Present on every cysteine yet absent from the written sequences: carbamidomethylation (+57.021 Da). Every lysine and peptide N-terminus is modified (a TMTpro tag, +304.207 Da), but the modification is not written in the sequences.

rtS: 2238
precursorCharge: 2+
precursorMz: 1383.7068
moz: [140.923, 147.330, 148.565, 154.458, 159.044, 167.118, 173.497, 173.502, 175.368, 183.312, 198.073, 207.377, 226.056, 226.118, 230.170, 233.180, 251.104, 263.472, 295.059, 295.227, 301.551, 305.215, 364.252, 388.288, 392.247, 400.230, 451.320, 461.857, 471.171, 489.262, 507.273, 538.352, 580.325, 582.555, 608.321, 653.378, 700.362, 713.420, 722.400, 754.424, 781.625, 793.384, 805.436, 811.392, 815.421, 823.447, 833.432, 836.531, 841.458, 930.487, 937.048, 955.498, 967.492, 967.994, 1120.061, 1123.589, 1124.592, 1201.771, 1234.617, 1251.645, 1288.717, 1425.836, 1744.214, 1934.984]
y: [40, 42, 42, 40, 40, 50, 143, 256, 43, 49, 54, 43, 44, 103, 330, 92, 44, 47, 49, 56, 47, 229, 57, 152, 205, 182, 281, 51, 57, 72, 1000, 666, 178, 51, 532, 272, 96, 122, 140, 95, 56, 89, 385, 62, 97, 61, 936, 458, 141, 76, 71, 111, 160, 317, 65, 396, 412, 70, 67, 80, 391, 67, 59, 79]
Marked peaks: y1 +K at 451.320, y2 +S at 538.352, y3 +D at 653.378, y4 +T at 754.424, y5 +S at 841.458, y6 +N at 955.498, y8 +PA at 1123.589, y9 +Q at 1251.645, y16²⁺ at 967.492, b1 +S at 392.247, b2 +D at 507.273, b3 +T at 608.321, b5 +PQ at 833.432, b6 +P at 930.487, y5-H2O at 823.447, y9-NH3 at 1234.617, b2-H2O at 489.262, b5-H2O at 815.421, a1 at 364.252, a3 at 580.325, a5 at 805.436, int(PQ) at 226.118, tag ion at 305.215, y16²⁺ iso1 at 967.994, y8 iso1 at 1124.592
Peptide: SDTPQPPSLNSSQPANSTDSK
Probability: 99%
Mods: only the fixed ones; Calculated monoisotopic mass: 2765.3965 Da; Matched intensity: 64%; Bond coverage: 13 of 20; Observed mass: 2765.399 Da

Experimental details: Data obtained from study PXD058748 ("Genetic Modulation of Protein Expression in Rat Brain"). Taxon: Rattus norvegicus. Sample conditions: material: whole brain. Protease: trypsin. These are HCD spectra acquired on Orbitrap Fusion.